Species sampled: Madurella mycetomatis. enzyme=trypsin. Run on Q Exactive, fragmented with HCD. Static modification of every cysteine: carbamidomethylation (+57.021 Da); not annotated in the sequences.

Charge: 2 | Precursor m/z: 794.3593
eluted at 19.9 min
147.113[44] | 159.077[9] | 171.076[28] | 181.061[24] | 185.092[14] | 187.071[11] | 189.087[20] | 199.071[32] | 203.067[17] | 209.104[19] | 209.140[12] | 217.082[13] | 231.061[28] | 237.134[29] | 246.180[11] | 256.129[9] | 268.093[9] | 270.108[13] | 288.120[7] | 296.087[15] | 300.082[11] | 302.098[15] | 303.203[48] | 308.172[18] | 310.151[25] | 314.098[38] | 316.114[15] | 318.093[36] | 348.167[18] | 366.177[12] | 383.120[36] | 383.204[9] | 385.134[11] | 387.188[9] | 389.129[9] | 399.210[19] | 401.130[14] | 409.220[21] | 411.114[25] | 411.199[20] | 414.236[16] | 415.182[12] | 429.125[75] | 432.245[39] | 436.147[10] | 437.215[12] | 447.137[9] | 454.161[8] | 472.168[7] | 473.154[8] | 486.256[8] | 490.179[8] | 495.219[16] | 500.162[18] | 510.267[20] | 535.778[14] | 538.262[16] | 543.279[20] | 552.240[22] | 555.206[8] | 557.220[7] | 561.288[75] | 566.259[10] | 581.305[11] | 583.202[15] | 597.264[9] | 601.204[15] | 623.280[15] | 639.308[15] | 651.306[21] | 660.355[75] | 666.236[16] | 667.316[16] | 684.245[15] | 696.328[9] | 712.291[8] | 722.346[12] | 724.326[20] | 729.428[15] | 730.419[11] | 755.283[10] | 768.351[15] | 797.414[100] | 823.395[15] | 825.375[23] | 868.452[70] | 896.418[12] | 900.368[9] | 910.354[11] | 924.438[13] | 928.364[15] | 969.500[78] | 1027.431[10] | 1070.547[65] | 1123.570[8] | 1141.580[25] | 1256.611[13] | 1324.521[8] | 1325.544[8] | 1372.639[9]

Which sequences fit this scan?
ESDDATTAHVEEGVK
Match probability: 0.99

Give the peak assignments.
y(7) at 797.414; y(9) at 969.500; b(4)-18 at 429.125; y(5) at 561.288; y(6) at 660.355; y(8) at 868.452; y(10) at 1070.547; y(3) at 303.203; y(1) at 147.113; y(4) at 432.245; b(3)-18 at 314.098; int. SDD at 318.093; b(2)-18 at 199.071; int. HV at 237.134; int. DD at 231.061; y(11) at 1141.580; int. TAH at 310.151; int. TAHV at 409.220; a(2) at 189.087; int. TTAH at 411.199; y(5)-18 at 543.279; y(7)(2+) at 399.210; int. AH at 209.104; b(5)-18 at 500.162; int. AHV at 308.172; int. HVE-18 at 348.167; int. SD at 203.067; y(4)-18 at 414.236; int. HVEE at 495.219; b(6)-18 at 601.204; int. EEG at 316.114; b(9) at 928.364; int. DDA at 302.098; y(10)(2+) at 535.778; y(12) at 1256.611; int. DAT-18 at 270.108; b(2) at 217.082; int. HVE at 366.177; int. VEEG at 415.182; int. HV-28 at 209.140; int. AHVE at 437.215; b(9)-18 at 910.354; int. DA at 187.071; int. SDD-18 at 300.082; y(2) at 246.180; b(10) at 1027.431; a(9) at 900.368; int. DA-28 at 159.077; int. SDDA at 389.129; b(4) at 447.137; b(13)-18 at 1324.521; y(11)-18 at 1123.570; int. DAT at 288.120

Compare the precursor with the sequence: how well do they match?
The expected m/z is 794.3603, making the error -1.2 ppm.

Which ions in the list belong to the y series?
y1, y2, y3, y4, y5, y6, y7, y8, y9, y10, y11 and y12.

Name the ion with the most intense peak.
The ion at m/z 797.414 is y(7), corresponding to the last 7 residues (HVEEGVK), charge 1+.

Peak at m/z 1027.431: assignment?
At m/z 1027.431 the ion is b(10), which denotes the first 10 residues (ESDDATTAHV), charge 1+.